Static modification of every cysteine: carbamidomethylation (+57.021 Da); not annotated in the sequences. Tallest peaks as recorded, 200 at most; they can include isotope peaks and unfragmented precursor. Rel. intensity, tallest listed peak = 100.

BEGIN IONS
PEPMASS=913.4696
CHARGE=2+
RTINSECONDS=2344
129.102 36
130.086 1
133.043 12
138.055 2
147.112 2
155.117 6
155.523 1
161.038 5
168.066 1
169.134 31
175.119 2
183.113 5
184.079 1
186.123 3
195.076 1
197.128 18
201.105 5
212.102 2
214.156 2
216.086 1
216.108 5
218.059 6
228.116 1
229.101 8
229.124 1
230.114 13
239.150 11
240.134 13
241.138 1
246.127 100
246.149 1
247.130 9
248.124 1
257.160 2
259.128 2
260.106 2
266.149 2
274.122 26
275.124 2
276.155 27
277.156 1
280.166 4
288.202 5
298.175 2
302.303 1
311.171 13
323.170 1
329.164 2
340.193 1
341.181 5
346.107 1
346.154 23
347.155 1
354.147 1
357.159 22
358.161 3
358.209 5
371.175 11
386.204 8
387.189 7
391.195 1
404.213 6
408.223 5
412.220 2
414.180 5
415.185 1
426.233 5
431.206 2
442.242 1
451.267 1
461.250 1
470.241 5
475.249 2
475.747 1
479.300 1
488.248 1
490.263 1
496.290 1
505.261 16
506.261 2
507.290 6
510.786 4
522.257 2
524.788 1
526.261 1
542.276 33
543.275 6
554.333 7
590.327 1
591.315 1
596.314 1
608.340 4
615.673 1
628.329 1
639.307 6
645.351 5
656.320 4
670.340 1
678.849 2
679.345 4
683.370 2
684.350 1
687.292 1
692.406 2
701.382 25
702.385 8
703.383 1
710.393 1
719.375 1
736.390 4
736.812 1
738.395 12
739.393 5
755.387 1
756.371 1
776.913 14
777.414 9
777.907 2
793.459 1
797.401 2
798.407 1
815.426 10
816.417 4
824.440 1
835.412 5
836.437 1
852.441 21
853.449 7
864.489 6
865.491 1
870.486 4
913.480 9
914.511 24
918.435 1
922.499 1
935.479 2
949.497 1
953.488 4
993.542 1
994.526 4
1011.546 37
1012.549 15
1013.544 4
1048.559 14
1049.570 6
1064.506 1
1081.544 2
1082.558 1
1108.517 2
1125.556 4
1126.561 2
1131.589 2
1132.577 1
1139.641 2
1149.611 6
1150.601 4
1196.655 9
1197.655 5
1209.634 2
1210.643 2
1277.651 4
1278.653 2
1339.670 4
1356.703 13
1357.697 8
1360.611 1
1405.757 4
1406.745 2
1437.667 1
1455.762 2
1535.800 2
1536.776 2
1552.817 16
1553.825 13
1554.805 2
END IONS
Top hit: CLPVCGKPVNPVTQKE (confidence 99%)
Elemental formula: C78H132N22O24S2
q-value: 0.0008
Stretches of unproven order: C1-L2, P8-V9, P11-V12, K15-E16
Ions assigned: 133.043 a1+, 169.134 internal PV-CO, 186.123 internal GK, 197.128 internal PV, 212.102 internal NP, 218.059 internal CG, 230.114 internal TQ, 246.127 a2+, 247.130 a2+ iso1, 257.160 internal QK, 259.128 y2-NH3+, 260.106 internal VC, 274.122 b2+, 275.124 b2+ iso1, 276.155 y2+, 277.156 y2+ iso1, 280.166 internal PVT-H2O, 298.175 internal PVT, 311.171 internal PVN, 346.154 internal CGK, 347.155 internal CGK iso1, 357.159 internal PVC, 358.161 internal PVC iso1, 358.209 internal TQK, 371.175 b3+, 386.204 y3-H2O+, 387.189 y3-NH3+, 404.213 y3+, 408.223 internal PVNP, 412.220 internal NPVT, 414.180 internal PVCG, 415.185 internal PVCG iso1, 426.233 internal PVTQ, 470.241 b4+, 505.261 y4+, 506.261 y4+ iso1, 507.290 internal PVNPV, 542.276 internal PVCGK, 543.275 internal PVCGK iso1, 554.333 internal PVTQK, 590.327 y11-NH3++, 608.340 internal PVNPVT, 670.340 y12-NH3++, 678.849 y12++, 683.370 y6-H2O+, 684.350 y6-NH3+, 687.292 b6+, 701.382 y6+, 702.385 y6+ iso1, 703.383 y6+ iso2, 719.375 y13-H2O++, 776.913 y14++, 777.414 y14++ iso1, 815.426 y7+, 824.440 y15-H2O++, 993.542 y9-H2O+, 994.526 y9-NH3+, 1011.546 y9+, 1012.549 y9+ iso1, 1013.544 y9+ iso2, 1108.517 b10-NH3+, 1125.556 b10+, 1126.561 b10+ iso1, 1139.641 y10+, 1196.655 y11+, 1197.655 y11+ iso1, 1339.670 y12-NH3+, 1356.703 y12+, 1357.697 y12+ iso1, 1455.762 y13+, 1535.800 y14-NH3+, 1552.817 y14+, 1553.825 y14+ iso1

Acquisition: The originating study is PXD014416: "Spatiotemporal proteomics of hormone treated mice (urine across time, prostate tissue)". Organism: Mus musculus. Sample conditions: material: prostate; treatment: untreated; time: 8 weeks. The enzyme used for digestion was trypsin. Acquisition details: instrument Q Exactive, fragmentation HCD.